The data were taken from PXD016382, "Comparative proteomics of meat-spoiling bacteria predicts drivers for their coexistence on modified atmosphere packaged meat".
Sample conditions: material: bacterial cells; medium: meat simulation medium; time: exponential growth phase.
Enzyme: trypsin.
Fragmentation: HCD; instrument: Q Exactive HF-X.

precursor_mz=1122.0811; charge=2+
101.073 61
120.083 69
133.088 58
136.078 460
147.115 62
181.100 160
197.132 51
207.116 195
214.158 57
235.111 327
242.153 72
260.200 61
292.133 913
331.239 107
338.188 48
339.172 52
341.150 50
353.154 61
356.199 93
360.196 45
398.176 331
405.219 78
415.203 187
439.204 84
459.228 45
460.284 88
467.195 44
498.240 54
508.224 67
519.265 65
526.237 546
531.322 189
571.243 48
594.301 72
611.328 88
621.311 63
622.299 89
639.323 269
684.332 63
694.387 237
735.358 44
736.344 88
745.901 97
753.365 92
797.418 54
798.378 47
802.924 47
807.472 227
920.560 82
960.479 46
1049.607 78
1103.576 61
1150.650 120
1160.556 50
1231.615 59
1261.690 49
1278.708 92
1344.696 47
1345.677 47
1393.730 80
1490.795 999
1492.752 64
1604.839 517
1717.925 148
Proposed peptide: SFYQINPDQTEILYAEALK
Match probability: 99%
Lower-ranked matches: none in contention
Modifications: none
Precursor mass error: +14.2 ppm
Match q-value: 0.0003
Precursor neutral mass: 2242.148 Da
Stretches of unproven order: S1-F2
Assigned peaks:
101.073 61 Imm-Q
120.083 69 Imm-F
133.088 58 ?
136.078 460 Imm-Y
147.115 62 y1
181.100 160 ?
197.132 51 ?
207.116 195 a2
214.158 57 internal QI-CO
235.111 327 b2
242.153 72 internal QI
260.200 61 y2
292.133 913 internal YQ
331.239 107 y3
338.188 48 ?
339.172 52 ?
341.150 50 internal PDQ
353.154 61 ?
356.199 93 internal QIN
360.196 45 ?
398.176 331 b3
405.219 78 internal YQI
415.203 187 ?
439.204 84 internal FYQ
459.228 45 ?
460.284 88 y4
467.195 44 ?
498.240 54 a4
508.224 67 b4-H2O
519.265 65 internal YQIN
526.237 546 b4
531.322 189 y5
571.243 48 internal PDQTE
594.301 72 ?
611.328 88 a5
621.311 63 b5-H2O
622.299 89 b5-NH3
639.323 269 b5
684.332 63 internal PDQTEI
694.387 237 y6
735.358 44 b6-H2O
736.344 88 b6-NH3
745.901 97 y13^2
753.365 92 b6
797.418 54 ?
798.378 47 ?
802.924 47 y14^2
807.472 227 y7
920.560 82 y8
960.479 46 ?
1049.607 78 y9
1103.576 61 ?
1150.650 120 y10
1160.556 50 ?
1231.615 59 ?
1261.690 49 y11-NH3
1278.708 92 y11
1344.696 47 ?
1345.677 47 ?
1393.730 80 y12
1490.795 999 y13
1492.752 64 ?
1604.839 517 y14
1717.925 148 y15